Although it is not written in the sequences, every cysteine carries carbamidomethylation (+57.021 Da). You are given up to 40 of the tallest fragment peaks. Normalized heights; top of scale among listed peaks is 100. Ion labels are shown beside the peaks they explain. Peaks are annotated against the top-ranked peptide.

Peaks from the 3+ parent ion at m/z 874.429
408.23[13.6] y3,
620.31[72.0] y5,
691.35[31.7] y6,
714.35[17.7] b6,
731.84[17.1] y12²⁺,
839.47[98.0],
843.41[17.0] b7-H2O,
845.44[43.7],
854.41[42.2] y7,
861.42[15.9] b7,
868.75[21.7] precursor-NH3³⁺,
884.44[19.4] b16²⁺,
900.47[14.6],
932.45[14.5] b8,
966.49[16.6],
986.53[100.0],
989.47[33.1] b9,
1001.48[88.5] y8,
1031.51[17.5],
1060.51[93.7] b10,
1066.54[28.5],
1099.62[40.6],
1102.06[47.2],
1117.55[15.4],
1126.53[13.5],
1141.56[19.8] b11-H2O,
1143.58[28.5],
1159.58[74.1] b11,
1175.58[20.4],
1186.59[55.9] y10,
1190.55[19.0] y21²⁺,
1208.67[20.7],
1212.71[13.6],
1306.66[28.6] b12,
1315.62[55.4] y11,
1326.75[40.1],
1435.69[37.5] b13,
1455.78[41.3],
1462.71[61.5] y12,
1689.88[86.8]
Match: KLENNDFAGAVFEGKFYAPDNFK
Probability: 99%
Mods: none
Cleavages seen: 14 of 22
Observed mass: 2620.265 Da

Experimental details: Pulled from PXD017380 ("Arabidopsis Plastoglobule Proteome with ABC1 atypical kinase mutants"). Taxonomy: Arabidopsis thaliana. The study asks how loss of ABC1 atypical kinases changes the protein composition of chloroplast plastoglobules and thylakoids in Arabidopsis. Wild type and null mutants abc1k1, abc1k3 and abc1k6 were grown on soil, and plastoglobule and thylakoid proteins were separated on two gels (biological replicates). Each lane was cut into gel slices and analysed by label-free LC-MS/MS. Sample details: strain: Col-0; time: 2.5 weeks growth; medium: soil, 16 hour photoperiod. The proteins were cleaved with trypsin. Instrument: Q Exactive.